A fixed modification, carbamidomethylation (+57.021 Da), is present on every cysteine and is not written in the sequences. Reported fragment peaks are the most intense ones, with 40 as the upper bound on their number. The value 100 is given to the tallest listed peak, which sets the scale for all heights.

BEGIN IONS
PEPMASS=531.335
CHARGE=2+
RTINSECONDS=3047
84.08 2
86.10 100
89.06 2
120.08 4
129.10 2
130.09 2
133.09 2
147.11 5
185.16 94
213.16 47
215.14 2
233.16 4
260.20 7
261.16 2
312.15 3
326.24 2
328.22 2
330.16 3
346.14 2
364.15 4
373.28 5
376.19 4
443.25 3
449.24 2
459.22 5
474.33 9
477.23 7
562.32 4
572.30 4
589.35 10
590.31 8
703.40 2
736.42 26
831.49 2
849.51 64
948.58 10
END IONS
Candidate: IVLFDTLLK, high
Modifications: none | Theoretical neutral mass: 1060.6532 Da | Backbone bonds with an ion: 8 of 8 | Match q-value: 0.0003
Peak assignments: 84.08: imm K-NH3 | 86.10: imm L/I | 120.08: imm F | 129.10: y1-H2O | 130.09: y1-NH3 | 147.11: y1 | 185.16: a2 | 213.16: b2 | 215.14: internal TL | 233.16: internal LF-CO | 260.20: y2 | 261.16: internal LF | 312.15: internal DTL-H2O | 326.24: b3 | 328.22: internal TLL | 330.16: internal DTL | 346.14: internal FDT-H2O | 364.15: internal FDT | 373.28: y3 | 376.19: internal LFD | 443.25: internal DTLL | 474.33: y4 | 477.23: internal LFDT | 589.35: y5 | 736.42: y6 | 831.49: y7-H2O | 849.51: y7 | 948.58: y8

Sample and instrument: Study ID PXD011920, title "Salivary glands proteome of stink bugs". Conditions of this sample: material: salivary glands (mature females); extract: soluble protein, trypsin digest. The peptides result from digestion with trypsin. Spectra from Q Exactive Plus.